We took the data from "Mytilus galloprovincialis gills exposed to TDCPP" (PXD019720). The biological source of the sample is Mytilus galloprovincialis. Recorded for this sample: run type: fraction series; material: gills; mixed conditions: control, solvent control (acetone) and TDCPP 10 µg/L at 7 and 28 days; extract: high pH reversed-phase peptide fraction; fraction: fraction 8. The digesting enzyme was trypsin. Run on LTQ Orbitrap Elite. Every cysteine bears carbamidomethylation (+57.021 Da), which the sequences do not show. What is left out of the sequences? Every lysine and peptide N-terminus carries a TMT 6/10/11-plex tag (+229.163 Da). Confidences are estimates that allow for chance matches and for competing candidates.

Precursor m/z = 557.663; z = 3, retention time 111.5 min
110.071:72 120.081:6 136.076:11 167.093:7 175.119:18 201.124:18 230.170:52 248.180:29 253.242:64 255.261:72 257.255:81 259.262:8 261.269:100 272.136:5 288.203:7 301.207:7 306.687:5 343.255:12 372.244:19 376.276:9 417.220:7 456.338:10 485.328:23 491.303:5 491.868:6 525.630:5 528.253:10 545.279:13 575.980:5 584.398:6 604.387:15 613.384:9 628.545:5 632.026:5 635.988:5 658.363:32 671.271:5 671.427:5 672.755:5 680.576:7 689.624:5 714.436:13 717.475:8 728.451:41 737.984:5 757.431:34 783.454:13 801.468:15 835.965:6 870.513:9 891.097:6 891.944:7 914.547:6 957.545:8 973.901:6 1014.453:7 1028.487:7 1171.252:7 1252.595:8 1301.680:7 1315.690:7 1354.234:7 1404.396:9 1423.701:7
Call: AALQTSLVIQQNR - very strong
Modifications: only the fixed ones | Calculated mass: 1669.9678 Da | Share of listed intensity explained: 28% | Cleavages seen: 11 of 12 | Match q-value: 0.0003 | Species: Mytilus galloprovincialis
Labelled peaks: 230.170: intact tag; 757.431: y6; 658.363: y5; 485.328: b3; 372.244: b2; 175.119: y1; 801.468: b6; 545.279: y4; 714.436: b5; 783.454: b6-18; 528.253: y4-17; 613.384: b4; 870.513: y7; 957.545: y8; 417.220: y3; 301.207: b1; 914.547: b7; 272.136: y2-17